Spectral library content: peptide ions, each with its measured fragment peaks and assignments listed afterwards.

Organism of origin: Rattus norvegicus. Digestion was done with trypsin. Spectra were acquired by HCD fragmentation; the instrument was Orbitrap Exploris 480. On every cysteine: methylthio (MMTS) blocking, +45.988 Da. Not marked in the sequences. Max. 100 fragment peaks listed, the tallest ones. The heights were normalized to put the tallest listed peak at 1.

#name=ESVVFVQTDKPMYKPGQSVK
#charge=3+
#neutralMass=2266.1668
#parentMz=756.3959
         M/Z    Rel. Int.   assignment
    618.3120         1.00
    926.9843         0.22        y16++
    856.4519         0.21
    521.2592         0.17
    129.1023         0.15       y1-H2O
    569.7844         0.14
    853.4507         0.12        y15++
   1235.6084         0.12
    976.5183         0.11        y17++
    185.1647         0.10
    298.1396         0.09       b3-H2O
   1138.5665         0.09
   1134.5986         0.09          y10
   1041.5111         0.08
    803.9158         0.08        y14++
   1299.5487         0.08
    615.3468         0.08           y6
   1085.4584         0.07
    316.1504         0.06           b3
    656.3040         0.06
    328.1861         0.06
    628.3085         0.05
    795.4039         0.05    y14-NH3++
    213.1593         0.04
    692.3616         0.04
    199.0713         0.04       b2-H2O
    531.3044         0.04
    397.2081         0.04       b4-H2O
    739.8865         0.04        y13++
    217.0818         0.04           b2
    993.5104         0.04
    497.2585         0.04
    956.4117         0.04
    126.0551         0.04
    276.1705         0.03
    631.8495         0.03        y11++
    254.1497         0.03
    120.0810         0.03        imm F
    147.1127         0.03           y1
    626.3008         0.03
    195.1124         0.03
    110.0713         0.03
   1086.4481         0.03
    175.1187         0.03
    187.1072         0.03
    415.2200         0.03           b4
    705.3136         0.03
    794.9109         0.03    y14-H2O++
    918.4747         0.02    y16-NH3++
    747.3604         0.02
    567.8035         0.02        y10++
   1026.0543         0.02        y18++
    369.2138         0.02
    247.1443         0.02
    544.2734         0.02       b5-H2O
   1251.6006         0.02
    356.1930         0.02
    219.1492         0.02
    944.4523         0.02
    233.1647         0.02
    682.8481         0.02
   1156.5098         0.02
    653.2991         0.02
    841.3817         0.02
    261.1591         0.02
   1184.5154         0.02
    759.3964         0.02
   1238.6259         0.02
    289.1870         0.02
   1155.5111         0.02
    750.3958         0.02     p-H2O+++
    746.8452         0.02
   1122.5402         0.02
    390.2037         0.02
   1021.4468         0.02
    267.1088         0.01
   1262.6869         0.01          y11
    743.4395         0.01           y7
    215.1028         0.01
    651.6842         0.01
   1226.5321         0.01
    561.7774         0.01
    473.2335         0.01 internal QTDK
    284.1973         0.01
    252.1349         0.01
    218.1504         0.01
    651.3373         0.01
    968.0031         0.01
    399.2629         0.01
    617.2973         0.01
    280.1297         0.01
    892.4088         0.01
    682.3548         0.01
    130.0867         0.01       y1-NH3
    351.2018         0.01
    591.2772         0.01
   1084.4573         0.01
   1154.4896         0.01
    171.1134         0.01
   1282.5259         0.01
How sure: secure

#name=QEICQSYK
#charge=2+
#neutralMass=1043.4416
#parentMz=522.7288
         M/Z    Rel. Int.   assignment
    674.2630         1.00           y5
    513.7202         0.98      p-H2O++
    478.2014         0.53
    787.3470         0.52           y6
    147.1097         0.38
    129.0994         0.36
    397.2086         0.30           y3
    136.0728         0.30
    110.0687         0.21
    310.1761         0.19           y2
    525.2662         0.18           y4
    240.0976         0.17       b2-H2O
    130.0834         0.17
    717.2686         0.17       b6-H2O
    241.0811         0.16       b2-NH3
    175.1153         0.15
    230.1134         0.15           a2
    508.2406         0.14       y4-NH3
    458.2735         0.14
    459.2155         0.14
    213.0865         0.14
    354.1660         0.14       b3-NH3
    212.1028         0.14
    326.1711         0.12
    195.0764         0.11
    258.1082         0.11           b2
    508.7314         0.11
    699.2563         0.10
    630.2391         0.10       b5-H2O
    916.3874         0.10           y7
    469.6897         0.09
    657.2378         0.09       y5-NH3
    368.1586         0.08
    157.0939         0.08
    217.0822         0.08
    442.1933         0.08
    278.0627         0.08  internal CQ
    424.1837         0.08
    804.4479         0.07
    802.4174         0.07
    507.2560         0.07       y4-H2O
    778.3459         0.07
    267.1090         0.07
    665.3605         0.07
    469.1954         0.06
    513.2845         0.06
    353.1823         0.06       b3-H2O
    907.3884         0.06
    880.3285         0.06       b7-H2O
    636.3372         0.06
    122.0066         0.06
    852.3989         0.06
    197.1245         0.06
    504.7173         0.05
    760.3696         0.05
    129.0630         0.05
    506.1906         0.05
    817.4064         0.05
    355.1638         0.05
    898.3582         0.05
    347.0836         0.05 internal CQS-H2O
    505.1949         0.05
    424.6768         0.05
    862.3099         0.05
    747.3715         0.05
    201.1196         0.05
    167.0807         0.05
    394.1778         0.04         y6++
    750.3507         0.04
    505.2828         0.04
    262.1410         0.04
    226.1190         0.04
    242.1508         0.04
    632.3525         0.04
    365.0942         0.04 internal CQS
    753.3869         0.04
    879.3949         0.04
    541.2659         0.04
    647.2847         0.04
    401.7190         0.04
    214.1552         0.04
    500.2214         0.04
    818.3911         0.04
    946.4474         0.04
    308.1594         0.04
    373.1709         0.03
    235.0894         0.03
    136.0872         0.03
    448.1845         0.03
    235.1138         0.03
    120.0780         0.03
    189.0866         0.03
    491.2058         0.03
    131.1149         0.03
    503.1609         0.03       b4-NH3
    626.2608         0.03
    930.4163         0.03
    141.0992         0.03
    371.1920         0.03           b3
    147.1260         0.03
How sure: secure